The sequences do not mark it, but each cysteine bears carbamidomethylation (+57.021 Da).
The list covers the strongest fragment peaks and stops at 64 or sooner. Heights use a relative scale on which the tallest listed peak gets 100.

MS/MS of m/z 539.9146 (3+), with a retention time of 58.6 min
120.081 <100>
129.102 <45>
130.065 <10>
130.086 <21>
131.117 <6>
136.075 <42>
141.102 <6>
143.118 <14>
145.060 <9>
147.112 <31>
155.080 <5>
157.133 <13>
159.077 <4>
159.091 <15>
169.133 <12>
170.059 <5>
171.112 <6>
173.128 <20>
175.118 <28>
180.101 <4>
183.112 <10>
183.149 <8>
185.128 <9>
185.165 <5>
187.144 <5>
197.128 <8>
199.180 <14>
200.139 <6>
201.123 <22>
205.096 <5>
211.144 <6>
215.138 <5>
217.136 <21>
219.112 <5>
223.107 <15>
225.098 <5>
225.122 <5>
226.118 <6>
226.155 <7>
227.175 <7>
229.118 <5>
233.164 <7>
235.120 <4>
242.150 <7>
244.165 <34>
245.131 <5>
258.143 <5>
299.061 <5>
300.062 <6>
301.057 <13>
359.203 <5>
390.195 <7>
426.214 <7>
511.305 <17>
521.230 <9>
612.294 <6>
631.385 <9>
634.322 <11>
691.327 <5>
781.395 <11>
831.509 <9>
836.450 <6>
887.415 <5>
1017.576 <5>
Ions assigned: 147.112: y(1) | 390.195: y(4) | 521.230: y(5) | 634.322: y(6) | 781.395: y(7) | 612.294: y(11)^2 | 145.060: b(2) | 129.102: y(1)-18 | 130.086: y(1)-17 | 258.143: y(2)-18 | 120.081: immonium F | 136.075: immonium Y
Suggested sequence: SGSYFASHFIMGGEK, 99%
Mods: none
Calculated monoisotopic mass: 1616.7293 Da
Mass error: -4.5 ppm
Intensity explained: 38%
Backbone bonds with an ion: 7 of 14
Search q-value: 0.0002
Species: Mus musculus
Measured neutral mass: 1616.722 Da
Residues the ladder does not order: S1-G2, S3-Y4, F5-H8, G12-E14

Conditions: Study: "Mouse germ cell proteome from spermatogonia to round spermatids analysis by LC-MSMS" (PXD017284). The sample material stems from Mus musculus. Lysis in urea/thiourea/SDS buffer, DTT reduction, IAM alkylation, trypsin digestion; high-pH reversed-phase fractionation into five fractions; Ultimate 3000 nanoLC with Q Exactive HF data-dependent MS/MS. Conditions of this sample: material: male germ cells; fraction: fraction 4. The peptides result from digestion with trypsin. The mass spectrometer used was Q Exactive HF, with HCD as the fragmentation method.